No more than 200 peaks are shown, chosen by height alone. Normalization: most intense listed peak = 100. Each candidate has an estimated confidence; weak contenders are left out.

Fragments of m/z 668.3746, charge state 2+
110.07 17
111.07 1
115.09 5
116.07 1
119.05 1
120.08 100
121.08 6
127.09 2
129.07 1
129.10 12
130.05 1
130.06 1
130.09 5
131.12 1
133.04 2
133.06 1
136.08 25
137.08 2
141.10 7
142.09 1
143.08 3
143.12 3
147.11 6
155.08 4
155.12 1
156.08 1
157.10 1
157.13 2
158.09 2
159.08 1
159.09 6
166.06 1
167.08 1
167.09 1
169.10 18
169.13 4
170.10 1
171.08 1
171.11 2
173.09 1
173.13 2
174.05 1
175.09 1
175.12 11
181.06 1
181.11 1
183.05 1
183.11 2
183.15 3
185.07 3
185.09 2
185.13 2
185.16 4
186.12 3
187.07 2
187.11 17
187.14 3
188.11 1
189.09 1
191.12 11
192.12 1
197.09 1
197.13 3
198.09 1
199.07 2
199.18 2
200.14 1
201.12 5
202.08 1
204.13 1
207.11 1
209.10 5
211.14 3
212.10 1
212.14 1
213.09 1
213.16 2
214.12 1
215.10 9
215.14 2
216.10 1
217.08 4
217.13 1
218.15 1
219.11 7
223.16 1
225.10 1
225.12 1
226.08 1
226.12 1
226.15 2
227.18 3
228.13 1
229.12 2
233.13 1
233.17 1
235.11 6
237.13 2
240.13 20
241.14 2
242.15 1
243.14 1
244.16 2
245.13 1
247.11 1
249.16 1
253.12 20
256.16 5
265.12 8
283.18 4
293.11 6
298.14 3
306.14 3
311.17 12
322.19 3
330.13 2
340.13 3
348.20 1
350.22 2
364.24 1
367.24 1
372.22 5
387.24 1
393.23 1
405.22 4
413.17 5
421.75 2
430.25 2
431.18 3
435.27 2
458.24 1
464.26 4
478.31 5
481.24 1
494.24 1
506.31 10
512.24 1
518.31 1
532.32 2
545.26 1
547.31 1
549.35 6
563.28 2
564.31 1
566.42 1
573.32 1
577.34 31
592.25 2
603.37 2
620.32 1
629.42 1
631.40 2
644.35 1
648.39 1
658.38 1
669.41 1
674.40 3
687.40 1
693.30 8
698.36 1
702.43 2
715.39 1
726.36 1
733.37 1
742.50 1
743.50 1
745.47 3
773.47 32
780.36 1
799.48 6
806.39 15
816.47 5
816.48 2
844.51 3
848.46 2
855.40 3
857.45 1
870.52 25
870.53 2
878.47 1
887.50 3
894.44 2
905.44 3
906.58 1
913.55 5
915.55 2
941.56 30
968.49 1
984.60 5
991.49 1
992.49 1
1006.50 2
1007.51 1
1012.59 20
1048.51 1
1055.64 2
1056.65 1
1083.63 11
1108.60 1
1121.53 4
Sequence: AALLHAPVPAAAFS
Conf.: high
Mods: none; Formula: C63H98N16O16; Error: -0.0 ppm; Explained intensity: 56%; Bonds covered: 10 of 13; Protein: DNA helicase (LOC118273940, A0A2H1W000); Cleavage: one end was not made by the enzyme
Ion assignments: H immonium (110.07) | H immonium M+1 (111.07) | a2 (115.09) | F immonium (120.08) | F immonium M+1 (121.08) | AP-28 internal (141.10) | b2 (143.08) | AL-28 internal (157.13) | AP internal (169.10) | PV-28 internal (169.13) | AP internal M+1 (170.10) | HA-28 internal (181.11) | AL internal (185.13) | AF-28 internal (191.12) | AF-28 internal M+1 (192.12) | PV internal (197.13) | LL-28 internal (199.18) | HA internal (209.10) | AAA internal (214.12) | AF internal (219.11) | LL internal (227.18) | y2-18 (235.11) | PAA internal (240.13) | PAA internal M+1 (241.14) | y2 (253.12) | b3 (256.16) | y3-18 (306.14) | PAAA internal (311.17) | LHA internal (322.19) | LLH internal (364.24) | b8^2+ (387.24) | HAPV internal (405.22) | ALLH internal (435.27) | PAAAF internal (458.24) | a5 (478.31) | b5 (506.31) | a6 (549.35) | y6 (563.28) | b6 (577.34) | b7 (674.40) | a8 (745.47) | b8 (773.47) | b9 (870.52) | b10 (941.56) | a11 (984.60) | b11 (1012.59) | a12 (1055.64) | b12 (1083.63)

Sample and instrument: The study's record names Spodoptera frugiperda and Trichoplusia ni. Sample details: strain: Sf21; material: cells; extract: tryptic peptides, high pH reversed-phase prefractionated; method: MaxQuant Andromeda peak list, HCD FTMS. Peptides were generated by digestion with trypsin. These are deconvoluted peaks, so an ion of higher charge, the precursor included, can appear at its 1+ m/z.